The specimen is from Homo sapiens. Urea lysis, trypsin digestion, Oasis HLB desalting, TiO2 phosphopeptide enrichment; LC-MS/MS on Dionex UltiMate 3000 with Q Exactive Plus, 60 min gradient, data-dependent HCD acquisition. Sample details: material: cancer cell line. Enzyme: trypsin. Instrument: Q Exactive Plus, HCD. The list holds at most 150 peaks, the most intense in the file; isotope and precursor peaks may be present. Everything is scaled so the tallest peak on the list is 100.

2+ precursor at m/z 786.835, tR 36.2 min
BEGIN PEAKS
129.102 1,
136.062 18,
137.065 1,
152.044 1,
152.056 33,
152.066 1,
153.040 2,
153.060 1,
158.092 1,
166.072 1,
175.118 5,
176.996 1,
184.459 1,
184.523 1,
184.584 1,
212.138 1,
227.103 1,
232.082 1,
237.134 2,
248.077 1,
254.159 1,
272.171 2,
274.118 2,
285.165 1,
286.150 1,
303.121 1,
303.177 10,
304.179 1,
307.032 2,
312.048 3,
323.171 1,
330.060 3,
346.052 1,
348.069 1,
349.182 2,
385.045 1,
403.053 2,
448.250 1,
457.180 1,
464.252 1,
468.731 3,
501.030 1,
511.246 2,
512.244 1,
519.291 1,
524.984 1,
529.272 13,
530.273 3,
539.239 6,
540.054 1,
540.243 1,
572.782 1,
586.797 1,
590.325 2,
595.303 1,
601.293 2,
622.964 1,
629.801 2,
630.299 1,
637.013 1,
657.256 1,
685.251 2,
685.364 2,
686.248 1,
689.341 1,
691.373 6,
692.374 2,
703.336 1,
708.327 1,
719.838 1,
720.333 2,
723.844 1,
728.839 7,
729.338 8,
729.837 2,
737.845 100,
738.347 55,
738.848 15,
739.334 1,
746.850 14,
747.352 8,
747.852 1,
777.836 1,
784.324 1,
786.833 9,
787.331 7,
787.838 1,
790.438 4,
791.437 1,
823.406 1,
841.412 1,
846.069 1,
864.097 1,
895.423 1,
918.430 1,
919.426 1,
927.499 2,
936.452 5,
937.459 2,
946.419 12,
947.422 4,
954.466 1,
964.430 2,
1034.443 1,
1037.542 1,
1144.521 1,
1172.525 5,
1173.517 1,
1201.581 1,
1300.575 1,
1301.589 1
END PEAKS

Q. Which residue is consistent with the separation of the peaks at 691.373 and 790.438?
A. Here the gap is 99.065, a match for valine (V) with its residue mass of 99.068.

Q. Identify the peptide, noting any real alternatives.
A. S(ph)FGGGC(cam)HVTAAVSSR - confident, 99%

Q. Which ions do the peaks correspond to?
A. y(1) (175.12); y(3) (349.18); y(4) (448.25); y(5) (519.29); y(6) (590.33); y(7) (691.37); y(8) (790.44); y(9) (927.50); y(9)^2 (464.25); y(11)^2 (572.78); y(12) (1201.58); y(12)^2 (601.29); y(13)^2 (629.80); y(14)^2 (703.34); y(1)-NH3 (158.09); b(3)-H3PO4 (274.12); b(7)-H3PO4 (685.25); b(8)-H3PO4 (784.32); b(14)-H3PO4 (1300.58); parent-H3PO4^2 (737.85); parent-H2O^2 (777.84); parent^2 (786.83); int. HV (237.13); y(13)^2+i (630.30); b(7)-H3PO4+i (686.25); y(7)+i (692.37); parent-H3PO4^2+i (738.35); parent-H3PO4^2+2i (738.85); parent^2+i (787.33); parent^2+2i (787.84); y(8)+i (791.44); b(14)-H3PO4+i (1301.59)

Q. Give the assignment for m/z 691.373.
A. The m/z 691.373 peak is y(7), meaning the last 7 residues (TAAVSSR), charge 1+.

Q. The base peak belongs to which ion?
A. You are looking at parent-H3PO4^2 at m/z 737.845, which corresponds to the whole peptide after loss of phosphoric acid.